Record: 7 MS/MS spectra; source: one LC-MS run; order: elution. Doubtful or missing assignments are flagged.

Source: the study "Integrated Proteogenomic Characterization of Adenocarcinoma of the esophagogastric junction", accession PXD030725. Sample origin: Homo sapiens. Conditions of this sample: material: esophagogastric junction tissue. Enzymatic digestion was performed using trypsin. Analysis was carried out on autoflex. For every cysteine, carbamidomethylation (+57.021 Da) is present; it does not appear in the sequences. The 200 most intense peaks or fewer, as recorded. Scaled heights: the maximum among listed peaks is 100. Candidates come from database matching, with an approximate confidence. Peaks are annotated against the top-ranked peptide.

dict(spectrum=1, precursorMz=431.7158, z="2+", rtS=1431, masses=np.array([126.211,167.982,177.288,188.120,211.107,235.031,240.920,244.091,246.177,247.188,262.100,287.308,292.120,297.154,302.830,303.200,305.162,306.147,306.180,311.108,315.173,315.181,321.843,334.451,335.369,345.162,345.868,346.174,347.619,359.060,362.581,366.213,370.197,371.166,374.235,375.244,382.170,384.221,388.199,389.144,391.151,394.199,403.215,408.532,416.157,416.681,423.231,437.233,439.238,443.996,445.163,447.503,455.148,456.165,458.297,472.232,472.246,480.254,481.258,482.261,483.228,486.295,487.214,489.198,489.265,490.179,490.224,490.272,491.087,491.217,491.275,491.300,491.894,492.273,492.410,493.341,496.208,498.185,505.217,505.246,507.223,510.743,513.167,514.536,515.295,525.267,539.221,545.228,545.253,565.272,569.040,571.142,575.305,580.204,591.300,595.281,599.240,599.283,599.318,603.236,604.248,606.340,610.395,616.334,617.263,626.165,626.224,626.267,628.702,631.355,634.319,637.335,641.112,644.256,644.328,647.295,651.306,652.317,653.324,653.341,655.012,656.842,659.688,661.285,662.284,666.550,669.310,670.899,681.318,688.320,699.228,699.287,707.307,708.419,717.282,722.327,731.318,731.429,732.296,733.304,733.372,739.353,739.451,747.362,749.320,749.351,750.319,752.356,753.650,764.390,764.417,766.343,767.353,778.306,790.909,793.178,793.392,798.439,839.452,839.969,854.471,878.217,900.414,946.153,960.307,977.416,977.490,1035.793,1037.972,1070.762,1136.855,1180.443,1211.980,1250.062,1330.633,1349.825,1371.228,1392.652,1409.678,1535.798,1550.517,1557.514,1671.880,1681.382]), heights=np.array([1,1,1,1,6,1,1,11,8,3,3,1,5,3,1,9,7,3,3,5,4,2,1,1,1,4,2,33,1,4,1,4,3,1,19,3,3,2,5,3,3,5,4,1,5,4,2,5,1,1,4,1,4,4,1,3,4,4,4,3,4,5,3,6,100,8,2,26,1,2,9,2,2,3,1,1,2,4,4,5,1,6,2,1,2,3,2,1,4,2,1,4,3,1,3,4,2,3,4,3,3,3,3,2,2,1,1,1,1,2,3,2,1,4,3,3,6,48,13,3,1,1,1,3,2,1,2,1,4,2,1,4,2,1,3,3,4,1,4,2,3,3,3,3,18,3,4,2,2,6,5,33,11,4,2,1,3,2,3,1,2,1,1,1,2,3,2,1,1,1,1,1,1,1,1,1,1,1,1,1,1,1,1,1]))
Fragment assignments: y2 +VK at 246.177, y3 +G at 303.200, y4 +A at 374.235, y5 +D at 489.265, y6 +Y at 652.317, b2 +D[Dehydrated]L at 211.107, b4 +YD at 489.198, b6 +AG at 617.263, y5-17 at 472.246, y6-18 at 634.319, b6-18 at 599.240, a3 at 346.174, internal DAG at 244.091, y5 13C at 490.272, y5 13C2 at 491.275, y6 13C at 653.324
Hits:
* D[Dehydrated]LYDAGVK, probability 0.90
Monoisotopic mass: 861.4232 Da
Error: -7.2 ppm
Cleavages seen: 5 of 7
Precursor neutral mass: 861.417 Da
Residues the ladder does not order: D1-L2, V7-K8

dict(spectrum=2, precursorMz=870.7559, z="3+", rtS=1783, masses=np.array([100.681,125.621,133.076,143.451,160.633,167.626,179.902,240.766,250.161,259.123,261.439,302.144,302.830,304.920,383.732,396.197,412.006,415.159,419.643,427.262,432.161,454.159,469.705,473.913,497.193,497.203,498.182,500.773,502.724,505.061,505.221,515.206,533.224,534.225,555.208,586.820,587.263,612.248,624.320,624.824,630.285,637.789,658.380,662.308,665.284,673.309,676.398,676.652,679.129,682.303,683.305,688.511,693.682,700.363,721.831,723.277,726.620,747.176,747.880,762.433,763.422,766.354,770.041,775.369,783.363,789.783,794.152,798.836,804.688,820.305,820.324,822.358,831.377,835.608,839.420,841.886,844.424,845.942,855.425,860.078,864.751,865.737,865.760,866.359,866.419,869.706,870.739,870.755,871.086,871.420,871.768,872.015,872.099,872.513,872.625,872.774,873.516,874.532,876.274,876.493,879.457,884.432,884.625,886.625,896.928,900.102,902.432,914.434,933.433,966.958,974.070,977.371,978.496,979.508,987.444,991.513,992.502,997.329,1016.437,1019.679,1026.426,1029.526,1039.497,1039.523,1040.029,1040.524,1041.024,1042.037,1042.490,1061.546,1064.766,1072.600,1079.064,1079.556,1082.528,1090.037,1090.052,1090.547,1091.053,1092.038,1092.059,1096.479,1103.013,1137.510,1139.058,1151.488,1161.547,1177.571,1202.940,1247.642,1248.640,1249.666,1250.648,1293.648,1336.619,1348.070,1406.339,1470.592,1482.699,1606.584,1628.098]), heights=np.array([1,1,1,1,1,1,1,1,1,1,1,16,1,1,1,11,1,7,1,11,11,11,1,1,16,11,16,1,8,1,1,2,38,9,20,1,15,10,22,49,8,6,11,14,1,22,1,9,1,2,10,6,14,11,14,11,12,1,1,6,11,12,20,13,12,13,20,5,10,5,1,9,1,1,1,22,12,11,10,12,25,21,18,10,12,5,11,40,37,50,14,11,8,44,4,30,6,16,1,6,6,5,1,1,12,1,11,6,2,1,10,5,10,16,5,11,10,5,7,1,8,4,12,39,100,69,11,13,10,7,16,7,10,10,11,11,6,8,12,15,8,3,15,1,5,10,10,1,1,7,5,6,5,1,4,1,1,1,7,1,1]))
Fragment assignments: y7 at 762.433, y9 +TD at 978.496, y12 +PAT at 1247.642, y12^2 at 624.320, y16^2 at 844.424, y21^2 at 1079.064, b4 at 454.159, b5 +T at 555.208, b7 +PA at 723.277, b8 +V at 822.358, y6-17 at 658.380, y10-18 at 1061.546, precursor-18^3 at 864.751, precursor^3 at 870.755, precursor^3 13C at 871.086, precursor^3 13C2 at 871.420, y21^2 13C at 1079.556, y12 13C at 1248.640
Hits:
* DSTQTPAVTPQSQPATTDSTVTVQK + a sodium ion in place of a proton (+21.982 Da) (site open), probability 0.40
Precursor neutral mass: 2609.246 Da

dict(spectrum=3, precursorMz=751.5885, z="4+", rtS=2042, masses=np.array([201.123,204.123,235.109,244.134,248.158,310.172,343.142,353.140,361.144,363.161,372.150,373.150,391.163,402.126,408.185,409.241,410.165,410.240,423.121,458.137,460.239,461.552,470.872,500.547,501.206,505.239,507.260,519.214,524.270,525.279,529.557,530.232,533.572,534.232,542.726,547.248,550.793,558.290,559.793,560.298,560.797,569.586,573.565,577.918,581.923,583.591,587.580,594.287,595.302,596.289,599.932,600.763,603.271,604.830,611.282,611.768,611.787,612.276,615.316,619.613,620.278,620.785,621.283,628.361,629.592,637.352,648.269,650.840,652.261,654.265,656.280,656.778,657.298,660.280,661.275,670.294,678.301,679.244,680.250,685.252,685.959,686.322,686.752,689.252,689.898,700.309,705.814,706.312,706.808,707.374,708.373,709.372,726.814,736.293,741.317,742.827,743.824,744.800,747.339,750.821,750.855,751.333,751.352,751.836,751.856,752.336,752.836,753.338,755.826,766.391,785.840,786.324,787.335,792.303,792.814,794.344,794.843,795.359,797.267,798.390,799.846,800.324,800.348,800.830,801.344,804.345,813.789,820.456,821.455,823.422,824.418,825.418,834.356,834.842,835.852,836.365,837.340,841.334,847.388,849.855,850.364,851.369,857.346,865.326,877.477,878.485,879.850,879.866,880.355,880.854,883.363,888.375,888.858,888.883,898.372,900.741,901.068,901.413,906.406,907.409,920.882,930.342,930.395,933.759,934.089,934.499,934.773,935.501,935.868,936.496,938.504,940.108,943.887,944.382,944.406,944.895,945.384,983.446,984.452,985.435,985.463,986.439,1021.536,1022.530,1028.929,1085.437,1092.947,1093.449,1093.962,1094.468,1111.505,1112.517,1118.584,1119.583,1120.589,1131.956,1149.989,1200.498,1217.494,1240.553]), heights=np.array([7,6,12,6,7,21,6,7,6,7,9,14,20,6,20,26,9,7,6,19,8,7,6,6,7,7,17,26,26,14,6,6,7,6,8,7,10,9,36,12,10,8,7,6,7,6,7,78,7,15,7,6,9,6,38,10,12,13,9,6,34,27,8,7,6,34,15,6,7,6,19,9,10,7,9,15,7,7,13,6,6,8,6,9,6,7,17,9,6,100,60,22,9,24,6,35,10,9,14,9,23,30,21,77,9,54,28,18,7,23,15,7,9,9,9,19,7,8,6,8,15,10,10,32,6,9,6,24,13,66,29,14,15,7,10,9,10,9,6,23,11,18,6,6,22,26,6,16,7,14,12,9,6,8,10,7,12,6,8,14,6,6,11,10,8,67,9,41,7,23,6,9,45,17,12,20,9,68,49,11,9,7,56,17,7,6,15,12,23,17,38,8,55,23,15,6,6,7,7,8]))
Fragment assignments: y2 +TK at 248.158, y4 +CV at 507.260, y5 +S at 594.287, y6 +L at 707.374, y7 +I at 820.456, y8 +G at 877.477, y9 +G at 934.499, y10 +S at 1021.536, y11 +P at 1118.584, y11^2 at 559.793, y12^2 +Q[Ammonia-loss] at 615.316, b10 at 1217.494, y11-18^2 at 550.793, y13-18^2 at 686.322, precursor-17^4 at 747.339, y11^2 13C at 560.298, y11^2 13C2 at 560.797, y6 13C at 708.373, y6 13C2 at 709.372, y7 13C at 821.455, y9 13C at 935.501, y9 13C2 at 936.496, y11 13C at 1119.583, y11 13C2 at 1120.589
Hits:
* GMVCQEHSCKP[Oxidation]GQVCQ[Ammonia-loss]PSGGILSCVTK, probability 0.30
* GM[Oxidation]VCQEHSCKPGQVCQ[Ammonia-loss]PSGGILSCVTK, probability 0.05
Localization is not certain.
Precursor neutral mass: 3002.325 Da

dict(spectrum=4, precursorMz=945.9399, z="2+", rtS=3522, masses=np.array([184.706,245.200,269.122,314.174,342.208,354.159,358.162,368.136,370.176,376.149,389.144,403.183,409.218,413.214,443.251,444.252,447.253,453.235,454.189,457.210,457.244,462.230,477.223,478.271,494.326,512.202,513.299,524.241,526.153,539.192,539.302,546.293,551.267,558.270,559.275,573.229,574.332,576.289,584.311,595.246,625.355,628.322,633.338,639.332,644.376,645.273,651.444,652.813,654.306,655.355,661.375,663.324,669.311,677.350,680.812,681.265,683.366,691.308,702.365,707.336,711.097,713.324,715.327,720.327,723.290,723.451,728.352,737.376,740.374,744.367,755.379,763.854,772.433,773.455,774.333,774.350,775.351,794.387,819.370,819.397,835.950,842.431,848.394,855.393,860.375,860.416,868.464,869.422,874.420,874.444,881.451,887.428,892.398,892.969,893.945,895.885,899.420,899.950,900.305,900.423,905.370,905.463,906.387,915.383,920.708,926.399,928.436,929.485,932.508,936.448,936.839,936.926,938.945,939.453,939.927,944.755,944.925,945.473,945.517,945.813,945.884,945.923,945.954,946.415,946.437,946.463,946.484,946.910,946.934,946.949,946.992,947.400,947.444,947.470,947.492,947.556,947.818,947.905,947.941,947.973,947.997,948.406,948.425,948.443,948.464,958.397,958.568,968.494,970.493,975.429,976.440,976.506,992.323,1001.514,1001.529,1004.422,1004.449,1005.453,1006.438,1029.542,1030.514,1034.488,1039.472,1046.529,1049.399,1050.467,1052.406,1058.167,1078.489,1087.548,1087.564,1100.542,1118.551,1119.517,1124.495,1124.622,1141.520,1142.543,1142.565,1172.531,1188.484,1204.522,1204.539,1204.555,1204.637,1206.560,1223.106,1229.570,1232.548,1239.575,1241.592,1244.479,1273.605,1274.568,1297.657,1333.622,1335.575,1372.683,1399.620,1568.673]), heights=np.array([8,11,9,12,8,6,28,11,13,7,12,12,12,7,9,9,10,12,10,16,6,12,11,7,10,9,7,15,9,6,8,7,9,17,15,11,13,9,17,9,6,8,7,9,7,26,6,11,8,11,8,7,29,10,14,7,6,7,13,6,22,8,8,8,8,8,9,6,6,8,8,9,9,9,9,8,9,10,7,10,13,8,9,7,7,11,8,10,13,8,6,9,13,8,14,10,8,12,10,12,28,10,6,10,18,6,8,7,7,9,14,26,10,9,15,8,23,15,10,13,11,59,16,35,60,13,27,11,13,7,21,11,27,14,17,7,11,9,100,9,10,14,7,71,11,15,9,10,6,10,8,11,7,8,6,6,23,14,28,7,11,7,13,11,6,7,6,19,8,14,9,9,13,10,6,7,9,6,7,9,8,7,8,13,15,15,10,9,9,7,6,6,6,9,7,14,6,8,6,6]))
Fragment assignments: y3 +YM[Oxidation]K at 457.210, y7 at 905.370, y8 +V at 1004.449, y10 +SI at 1204.555, y11 +E at 1333.622, b3 +LED at 358.162, b5 +LS at 558.270, b7 +ES at 774.350, b8 +I at 887.428, b4-18 at 453.235, b6-18 at 669.311, b8-18 at 869.422, b9-18 at 968.494, precursor-18^2 at 936.926, y8 13C at 1005.453
Hits:
* LEDLSESIVN[Deamidated]DFAYM[Oxidation]K, probability 0.50
Precursor neutral mass: 1889.865 Da

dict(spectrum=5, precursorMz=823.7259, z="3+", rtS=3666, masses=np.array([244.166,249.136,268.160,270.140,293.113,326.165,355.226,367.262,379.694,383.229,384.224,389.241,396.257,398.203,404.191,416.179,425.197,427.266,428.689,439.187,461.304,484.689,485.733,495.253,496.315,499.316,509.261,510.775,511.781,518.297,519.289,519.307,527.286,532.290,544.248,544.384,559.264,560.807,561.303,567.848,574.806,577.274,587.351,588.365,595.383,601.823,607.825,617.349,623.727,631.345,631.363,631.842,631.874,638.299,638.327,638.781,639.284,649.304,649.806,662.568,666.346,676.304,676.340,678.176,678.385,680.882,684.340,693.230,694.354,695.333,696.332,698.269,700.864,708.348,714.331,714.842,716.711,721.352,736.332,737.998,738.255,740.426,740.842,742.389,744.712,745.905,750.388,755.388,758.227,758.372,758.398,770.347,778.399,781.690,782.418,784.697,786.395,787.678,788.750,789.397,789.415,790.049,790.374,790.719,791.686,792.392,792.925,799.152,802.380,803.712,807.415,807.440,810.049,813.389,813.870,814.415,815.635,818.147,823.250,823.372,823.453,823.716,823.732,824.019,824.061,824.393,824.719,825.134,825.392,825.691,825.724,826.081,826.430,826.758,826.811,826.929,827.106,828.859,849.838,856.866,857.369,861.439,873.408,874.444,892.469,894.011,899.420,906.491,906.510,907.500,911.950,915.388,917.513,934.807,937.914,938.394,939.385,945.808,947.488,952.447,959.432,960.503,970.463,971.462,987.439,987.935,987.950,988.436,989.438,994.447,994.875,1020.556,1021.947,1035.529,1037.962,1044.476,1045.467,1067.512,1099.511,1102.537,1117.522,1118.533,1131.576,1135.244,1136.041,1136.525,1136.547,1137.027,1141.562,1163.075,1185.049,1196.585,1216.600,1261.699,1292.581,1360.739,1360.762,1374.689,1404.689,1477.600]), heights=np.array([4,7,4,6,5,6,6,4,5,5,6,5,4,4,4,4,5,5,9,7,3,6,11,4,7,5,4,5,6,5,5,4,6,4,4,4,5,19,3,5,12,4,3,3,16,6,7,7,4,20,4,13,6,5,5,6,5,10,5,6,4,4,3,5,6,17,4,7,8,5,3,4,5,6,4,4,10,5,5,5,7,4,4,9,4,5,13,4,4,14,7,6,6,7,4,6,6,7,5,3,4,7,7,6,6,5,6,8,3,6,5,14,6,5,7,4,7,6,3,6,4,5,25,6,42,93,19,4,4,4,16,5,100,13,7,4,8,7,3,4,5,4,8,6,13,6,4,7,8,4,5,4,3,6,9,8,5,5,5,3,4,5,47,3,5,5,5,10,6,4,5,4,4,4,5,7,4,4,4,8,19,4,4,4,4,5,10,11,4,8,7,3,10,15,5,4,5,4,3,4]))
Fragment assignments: y7 at 861.439, y8^2 +Q at 495.253, y13^2 at 770.347, y16^2 +YGD at 937.914, y17^2 +V at 987.439, y20^2 +ALI at 1136.041, y21^3 +P at 790.049, b4 at 383.229, b5 +I at 496.315, b6 +V at 595.383, y6-18 at 742.389, b7-18 at 740.426, precursor^3 at 823.732, precursor^3 13C at 824.061, precursor^3 13C2 at 824.393, y17^2 13C at 987.935, y17^2 13C2 at 988.436, y20^2 13C at 1136.547
Hits:
* TPALIVYGDQDPMGQTSFEHLK + a sodium ion in place of a proton (+21.982 Da) (site open), probability 0.40
Precursor neutral mass: 2468.156 Da

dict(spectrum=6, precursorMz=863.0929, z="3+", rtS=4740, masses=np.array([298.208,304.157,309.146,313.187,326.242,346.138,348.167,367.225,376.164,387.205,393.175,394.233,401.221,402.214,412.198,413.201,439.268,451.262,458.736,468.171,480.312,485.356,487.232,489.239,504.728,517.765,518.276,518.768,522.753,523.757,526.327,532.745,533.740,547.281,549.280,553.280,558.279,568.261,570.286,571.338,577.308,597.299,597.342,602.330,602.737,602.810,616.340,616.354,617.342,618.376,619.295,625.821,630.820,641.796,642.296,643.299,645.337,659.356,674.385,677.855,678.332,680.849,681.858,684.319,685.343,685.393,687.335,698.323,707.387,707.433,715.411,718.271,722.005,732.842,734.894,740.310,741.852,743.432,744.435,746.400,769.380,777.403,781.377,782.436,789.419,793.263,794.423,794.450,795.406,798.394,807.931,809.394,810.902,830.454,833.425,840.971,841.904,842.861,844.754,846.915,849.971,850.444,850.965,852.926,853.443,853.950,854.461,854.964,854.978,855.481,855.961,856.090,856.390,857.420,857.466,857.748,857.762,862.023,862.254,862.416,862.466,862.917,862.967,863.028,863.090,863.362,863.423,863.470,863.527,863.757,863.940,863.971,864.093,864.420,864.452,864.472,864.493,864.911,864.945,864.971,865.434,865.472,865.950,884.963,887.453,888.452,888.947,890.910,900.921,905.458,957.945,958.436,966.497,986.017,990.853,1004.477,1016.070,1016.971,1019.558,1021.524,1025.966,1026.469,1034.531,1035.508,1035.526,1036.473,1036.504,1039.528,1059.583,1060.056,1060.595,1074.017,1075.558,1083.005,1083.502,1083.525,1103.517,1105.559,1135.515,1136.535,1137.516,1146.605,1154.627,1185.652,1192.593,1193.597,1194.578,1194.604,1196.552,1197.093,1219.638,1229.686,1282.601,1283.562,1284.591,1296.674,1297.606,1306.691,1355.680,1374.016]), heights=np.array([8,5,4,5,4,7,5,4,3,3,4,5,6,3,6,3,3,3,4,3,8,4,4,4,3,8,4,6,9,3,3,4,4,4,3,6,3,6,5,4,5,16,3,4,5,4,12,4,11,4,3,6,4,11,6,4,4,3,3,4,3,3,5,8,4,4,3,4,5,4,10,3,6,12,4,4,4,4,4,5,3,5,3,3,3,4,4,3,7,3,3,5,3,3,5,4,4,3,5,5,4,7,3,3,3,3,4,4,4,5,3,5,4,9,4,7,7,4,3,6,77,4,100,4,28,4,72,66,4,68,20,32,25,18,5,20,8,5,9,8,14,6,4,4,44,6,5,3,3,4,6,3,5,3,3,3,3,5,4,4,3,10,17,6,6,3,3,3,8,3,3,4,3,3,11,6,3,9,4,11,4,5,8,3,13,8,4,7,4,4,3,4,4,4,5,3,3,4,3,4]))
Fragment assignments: y2 +ER at 304.157, y5 +SKP at 616.340, y6 +V at 715.411, y8 +GD at 887.453, y9 +F at 1034.531, y9^2 at 517.765, y10 +A at 1105.559, y10^2 at 553.280, y11 +S at 1192.593, y18^2 at 1025.966, b6 at 674.385, b7 +D at 789.419, b9^2 +DC at 532.745, b10 +A at 1135.515, b10^2 at 568.261, b11 +F at 1282.601, b11^2 at 641.796, b13^2 +LS at 741.852, y16-18^2 at 890.910, y18-18^2 at 1016.971, b13-18^2 at 732.842, b15-18^2 at 841.904, precursor-17^3 at 857.420, precursor^3 at 863.090, internal SKP at 313.187, b11^2 13C at 642.296, precursor-17^3 13C at 857.748, precursor-17^3 13C at 857.762, precursor^3 13C at 863.423, precursor^3 13C2 at 863.757, precursor^3 13C3 at 864.093, y8 13C at 888.452, y9 13C at 1035.526, y11 13C at 1193.597, y11 13C2 at 1194.604
Hits:
* [Delta:H(2)C(2)]-VANILHDDCAFLSAFGDVSKPER, probability 0.45
Precursor neutral mass: 2586.257 Da

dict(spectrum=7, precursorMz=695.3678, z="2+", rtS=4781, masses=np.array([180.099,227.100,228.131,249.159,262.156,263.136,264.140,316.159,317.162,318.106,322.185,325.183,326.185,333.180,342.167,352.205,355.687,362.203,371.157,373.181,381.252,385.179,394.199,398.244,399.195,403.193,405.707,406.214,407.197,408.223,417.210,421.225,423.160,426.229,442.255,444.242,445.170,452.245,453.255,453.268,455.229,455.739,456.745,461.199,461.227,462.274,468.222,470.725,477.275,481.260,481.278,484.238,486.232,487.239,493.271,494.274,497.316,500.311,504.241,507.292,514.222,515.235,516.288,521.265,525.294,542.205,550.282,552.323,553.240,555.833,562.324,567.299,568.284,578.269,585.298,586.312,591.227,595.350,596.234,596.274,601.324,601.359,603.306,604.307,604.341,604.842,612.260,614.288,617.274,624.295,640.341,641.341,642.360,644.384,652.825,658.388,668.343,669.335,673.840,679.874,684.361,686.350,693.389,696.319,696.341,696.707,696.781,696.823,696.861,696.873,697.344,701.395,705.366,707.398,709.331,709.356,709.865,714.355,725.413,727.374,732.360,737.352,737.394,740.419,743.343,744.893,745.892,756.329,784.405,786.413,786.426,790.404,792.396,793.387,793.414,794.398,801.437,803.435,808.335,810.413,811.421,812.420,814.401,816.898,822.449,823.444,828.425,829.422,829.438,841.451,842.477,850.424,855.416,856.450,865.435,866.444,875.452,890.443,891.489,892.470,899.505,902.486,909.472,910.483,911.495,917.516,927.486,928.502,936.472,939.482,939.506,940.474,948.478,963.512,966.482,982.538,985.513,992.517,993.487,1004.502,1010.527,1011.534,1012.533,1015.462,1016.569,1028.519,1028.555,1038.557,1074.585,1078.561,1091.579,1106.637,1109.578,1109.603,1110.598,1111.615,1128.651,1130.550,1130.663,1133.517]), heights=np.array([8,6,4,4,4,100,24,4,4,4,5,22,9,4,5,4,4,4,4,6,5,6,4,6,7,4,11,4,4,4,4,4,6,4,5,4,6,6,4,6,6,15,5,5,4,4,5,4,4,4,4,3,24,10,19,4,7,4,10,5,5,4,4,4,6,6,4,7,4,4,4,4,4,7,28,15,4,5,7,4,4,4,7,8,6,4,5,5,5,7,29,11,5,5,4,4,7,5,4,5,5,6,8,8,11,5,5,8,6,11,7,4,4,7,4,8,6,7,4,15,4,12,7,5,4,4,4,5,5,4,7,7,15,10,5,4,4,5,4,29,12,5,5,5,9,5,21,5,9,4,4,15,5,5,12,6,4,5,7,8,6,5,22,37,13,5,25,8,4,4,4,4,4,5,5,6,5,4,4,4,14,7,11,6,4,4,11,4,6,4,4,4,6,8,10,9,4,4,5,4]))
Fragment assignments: y2 +PF at 263.136, y3 +V at 362.203, y5 +ST at 550.282, y8 +PAF at 865.435, y9 +Q at 993.487, b5 at 525.294, b7 +PA at 693.389, b9 +FS at 927.486, b10 +T at 1028.519, b5-18 at 507.292, b6-18 at 604.341, b8-18 at 822.449, b9-18 at 909.472, b10-18 at 1010.527, b11-18 at 1109.603, precursor-18^2 at 686.350, internal PVQ at 325.183, internal PAFS at 403.193, internal PVQPA at 493.271, internal PAFST at 504.241, internal PAFSTV at 603.306, internal PVQPAF at 640.341, y2 13C at 264.140, internal PVQ 13C at 326.185, internal PVQPA 13C at 494.274, internal PVQPAF 13C at 641.341, y8 13C at 866.444, b10-18 13C at 1011.534, b11-18 13C at 1110.598
Hits:
* TVPVQPAFSTVPF, probability 0.80
Precursor neutral mass: 1388.721 Da